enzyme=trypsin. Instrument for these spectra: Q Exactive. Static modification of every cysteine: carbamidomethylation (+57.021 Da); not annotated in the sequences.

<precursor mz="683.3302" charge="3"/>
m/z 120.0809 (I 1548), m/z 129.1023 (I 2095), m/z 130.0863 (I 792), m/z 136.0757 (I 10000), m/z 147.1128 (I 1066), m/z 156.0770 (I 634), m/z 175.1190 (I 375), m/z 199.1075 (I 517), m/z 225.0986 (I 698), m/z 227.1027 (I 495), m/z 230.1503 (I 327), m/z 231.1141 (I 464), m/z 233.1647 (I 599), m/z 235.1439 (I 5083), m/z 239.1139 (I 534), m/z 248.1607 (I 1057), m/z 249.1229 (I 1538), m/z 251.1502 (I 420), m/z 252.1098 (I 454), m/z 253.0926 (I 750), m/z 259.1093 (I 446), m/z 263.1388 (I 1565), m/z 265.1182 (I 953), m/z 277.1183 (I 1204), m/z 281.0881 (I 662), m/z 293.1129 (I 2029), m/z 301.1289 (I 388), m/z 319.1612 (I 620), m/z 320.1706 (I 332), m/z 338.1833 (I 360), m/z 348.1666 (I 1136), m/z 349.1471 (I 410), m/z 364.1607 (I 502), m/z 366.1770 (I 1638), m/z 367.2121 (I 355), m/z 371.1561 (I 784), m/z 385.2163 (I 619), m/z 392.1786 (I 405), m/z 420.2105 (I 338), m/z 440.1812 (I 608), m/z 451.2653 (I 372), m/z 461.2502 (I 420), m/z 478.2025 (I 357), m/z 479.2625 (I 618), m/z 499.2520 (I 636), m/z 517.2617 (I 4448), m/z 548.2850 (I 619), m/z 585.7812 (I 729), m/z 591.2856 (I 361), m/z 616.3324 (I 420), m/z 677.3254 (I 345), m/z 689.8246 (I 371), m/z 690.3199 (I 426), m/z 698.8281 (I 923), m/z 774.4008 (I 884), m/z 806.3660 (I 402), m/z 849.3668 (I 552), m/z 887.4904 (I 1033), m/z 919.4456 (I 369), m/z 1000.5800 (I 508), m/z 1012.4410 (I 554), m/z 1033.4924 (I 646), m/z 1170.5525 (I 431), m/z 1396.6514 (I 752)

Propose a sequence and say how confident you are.
  VYEFLPEHNLEEYHTK (99%)

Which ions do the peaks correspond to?
ion	m/z
y1	147.11
y2	248.16
y3	385.22
y4	548.29
y5	677.33
y6	806.37
y7	919.45
y8	1033.49
y9	1170.55
y9^2	585.78
y11	1396.65
y11^2	698.83
b2	263.14
b3	392.18
y1-H2O	129.10
y1-NH3	130.09
y2-H2O	230.15
y3-H2O	367.21
y11-H2O^2	689.82
y11-NH3^2	690.32
a2	235.14
internal PE-CO	199.11
internal PE	227.10
internal HT	239.11
internal EF-CO	249.12
internal HN	252.11
internal EF-H2O	259.11
internal YE-CO	265.12
internal EF	277.12
internal YE	293.11
internal YH	301.13
internal PEH	364.16
internal YEF	440.18
internal PEHN	478.20
internal PEHNL	591.29
F immonium	120.08
Y immonium	136.08

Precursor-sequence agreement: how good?
The calculated value is m/z 683.3302, and the resulting error is 0.0 ppm.

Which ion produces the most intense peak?
For m/z 136.0757, the assignment is Y immonium: the immonium ion of tyrosine.

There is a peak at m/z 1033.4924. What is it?
Ion y8 is the peak at m/z 1033.4924: the last 8 residues (NLEEYHTK), charge 1+.